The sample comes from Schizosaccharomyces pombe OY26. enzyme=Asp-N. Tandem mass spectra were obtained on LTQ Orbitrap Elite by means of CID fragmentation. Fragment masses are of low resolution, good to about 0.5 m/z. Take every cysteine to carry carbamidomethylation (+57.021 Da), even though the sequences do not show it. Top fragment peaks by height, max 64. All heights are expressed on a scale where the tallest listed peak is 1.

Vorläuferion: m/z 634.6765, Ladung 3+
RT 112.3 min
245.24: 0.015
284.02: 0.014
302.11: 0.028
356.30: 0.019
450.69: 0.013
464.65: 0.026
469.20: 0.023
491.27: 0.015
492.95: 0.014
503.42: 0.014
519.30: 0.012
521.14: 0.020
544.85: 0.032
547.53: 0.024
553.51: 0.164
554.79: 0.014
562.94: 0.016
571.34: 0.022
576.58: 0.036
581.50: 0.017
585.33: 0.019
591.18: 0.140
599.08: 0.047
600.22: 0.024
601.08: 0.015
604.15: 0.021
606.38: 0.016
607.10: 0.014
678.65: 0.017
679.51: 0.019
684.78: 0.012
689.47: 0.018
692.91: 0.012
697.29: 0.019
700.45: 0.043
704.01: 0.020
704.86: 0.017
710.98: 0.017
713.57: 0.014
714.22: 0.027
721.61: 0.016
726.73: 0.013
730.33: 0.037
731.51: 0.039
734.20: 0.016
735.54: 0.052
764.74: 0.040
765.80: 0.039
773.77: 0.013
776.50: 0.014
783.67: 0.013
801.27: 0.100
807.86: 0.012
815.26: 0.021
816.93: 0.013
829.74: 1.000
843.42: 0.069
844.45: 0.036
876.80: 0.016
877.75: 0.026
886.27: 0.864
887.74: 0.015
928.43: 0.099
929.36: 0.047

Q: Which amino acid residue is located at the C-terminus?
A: That is leucine or isoleucine (L/I).

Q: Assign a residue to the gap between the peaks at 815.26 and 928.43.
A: Peak-to-peak difference 113.17; matches leucine or isoleucine (L/I), residue mass 113.08.

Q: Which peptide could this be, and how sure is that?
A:
- DWAARSQLPKFVEELI (0.99)

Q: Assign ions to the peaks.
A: [(801.27, "y14++"), (302.11, "b2"), (815.26, "b7"), (928.43, "b8"), (464.65, "b8++"), (700.45, "b12++"), (829.74, "b14++"), (553.51, "b14+++"), (886.27, "b15++"), (591.18, "b15+++"), (731.51, "y6-H2O"), (929.36, "b8 M+1")]

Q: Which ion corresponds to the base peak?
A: m/z: 829.74 | Ion: b14++ | Description: the first 14 residues (DWAARSQLPKFVEE), charge 2+

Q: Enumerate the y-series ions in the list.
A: y14.

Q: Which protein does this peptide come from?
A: Probable citrate synthase, mitochondrial (cit1, Q10306), residues 159 to 174.

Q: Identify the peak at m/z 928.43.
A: That's b8 at m/z 928.43, in other words the first 8 residues (DWAARSQL), charge 1+.